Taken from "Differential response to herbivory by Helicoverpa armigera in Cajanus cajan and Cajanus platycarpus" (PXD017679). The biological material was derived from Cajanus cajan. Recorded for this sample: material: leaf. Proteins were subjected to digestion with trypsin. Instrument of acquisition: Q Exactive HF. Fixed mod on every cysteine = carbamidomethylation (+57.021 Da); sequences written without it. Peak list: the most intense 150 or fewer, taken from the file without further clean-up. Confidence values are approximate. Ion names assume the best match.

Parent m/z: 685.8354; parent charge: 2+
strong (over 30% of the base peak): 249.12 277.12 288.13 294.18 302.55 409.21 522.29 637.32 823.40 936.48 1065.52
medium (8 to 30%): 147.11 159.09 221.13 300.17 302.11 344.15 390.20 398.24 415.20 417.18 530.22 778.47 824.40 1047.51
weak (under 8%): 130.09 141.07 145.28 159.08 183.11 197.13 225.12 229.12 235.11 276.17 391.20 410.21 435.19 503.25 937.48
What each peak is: 823.40 y6; 294.18 y2; 936.48 y7; 277.12 int FE; 249.12 int TF; 637.32 y5; 522.29 y4; 288.13 b3-H2O; 409.21 y3; 1065.52 y8; 302.11 int WD; 530.22 int WDLD; 147.11 y1; 159.09 Imm-W; 824.40 y6 isotope; 1047.51 y8-H2O; 415.20 int LWD; 221.13 int TF-CO; 344.15 int DLD; 300.17 int LW; 390.20 int FEL; 417.18 b4-H2O; 229.12 int DL; 937.48 y7 isotope; 141.07 b2-H2O; 391.20 y3-H2O; 276.17 y2-H2O; 435.19 b4; 130.09 y1-NH3; 410.21 y3 isotope; 159.08 b2
Suggested sequence: GTFELWDLDFK
Assignment confidence: confident, 99%
Competing matches: n/a
PTMs: none; Chemical formula: C66H91N13O19; Matched intensity: 90%; Cleavages seen: 9 of 10; Protein: Carbonic anhydrase (KK1_001104, A0A151SJ86); Location: 239-249; Order not fixed by the main ion series: G1-T2